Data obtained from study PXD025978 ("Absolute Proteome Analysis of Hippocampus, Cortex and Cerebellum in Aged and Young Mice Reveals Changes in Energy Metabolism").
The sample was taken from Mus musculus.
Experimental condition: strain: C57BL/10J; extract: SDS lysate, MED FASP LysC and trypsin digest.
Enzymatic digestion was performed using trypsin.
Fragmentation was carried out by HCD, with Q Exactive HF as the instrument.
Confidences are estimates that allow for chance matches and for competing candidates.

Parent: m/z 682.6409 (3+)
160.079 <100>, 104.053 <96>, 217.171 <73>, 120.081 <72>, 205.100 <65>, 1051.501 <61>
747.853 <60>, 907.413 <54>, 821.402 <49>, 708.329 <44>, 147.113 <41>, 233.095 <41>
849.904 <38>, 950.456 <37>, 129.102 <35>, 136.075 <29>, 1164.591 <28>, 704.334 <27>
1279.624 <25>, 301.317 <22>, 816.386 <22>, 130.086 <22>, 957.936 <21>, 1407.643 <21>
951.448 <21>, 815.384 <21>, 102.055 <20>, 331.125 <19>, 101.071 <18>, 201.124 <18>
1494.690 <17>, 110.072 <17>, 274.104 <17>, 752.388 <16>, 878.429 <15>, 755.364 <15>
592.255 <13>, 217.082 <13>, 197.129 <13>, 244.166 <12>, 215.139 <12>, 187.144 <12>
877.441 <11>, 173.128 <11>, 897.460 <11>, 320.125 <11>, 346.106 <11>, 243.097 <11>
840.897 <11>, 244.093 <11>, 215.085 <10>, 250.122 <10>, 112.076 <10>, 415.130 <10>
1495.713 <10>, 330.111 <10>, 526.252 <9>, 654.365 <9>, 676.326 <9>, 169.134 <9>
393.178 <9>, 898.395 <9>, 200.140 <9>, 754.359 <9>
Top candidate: MTN[Deamidated]GFSGADLTEICQRACK
Conf.: 99%
Calculated mass: 2044.9016 Da
Error: -0.4 ppm
Matched intensity: 65%
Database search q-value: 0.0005
From protein: Transitional endoplasmic reticulum ATPase (Vcp, Q01853)
Fragment annotation:
147.113: y1 +K
250.122: y2 +C
708.329: y6
821.402: y7 +I
950.456: y8 +E
1051.501: y9 +T
526.252: y9++
1164.591: y10 +L
1279.624: y11 +D
704.334: y13++ +GA
1494.690: y14 +S
747.853: y14++
849.904: y16++ +GF
907.413: y17++ +N[Deamidated]
957.936: y18++ +T
233.095: b2 +MT
129.102: y1-H2O
130.086: y1-NH3
840.897: y16-H2O++
898.395: y17-H2O++
215.085: b2-H2O
330.111: b3-H2O
205.100: a2
320.125: a3
187.144: internal LT-CO
197.129: internal LT-H2O
215.139: internal LT
217.082: internal TN[Deamidated]
244.093: internal GAD
274.104: internal TN[Deamidated]G
331.125: internal SGAD
101.071: Q immonium
102.055: E immonium
104.053: M immonium
120.081: F immonium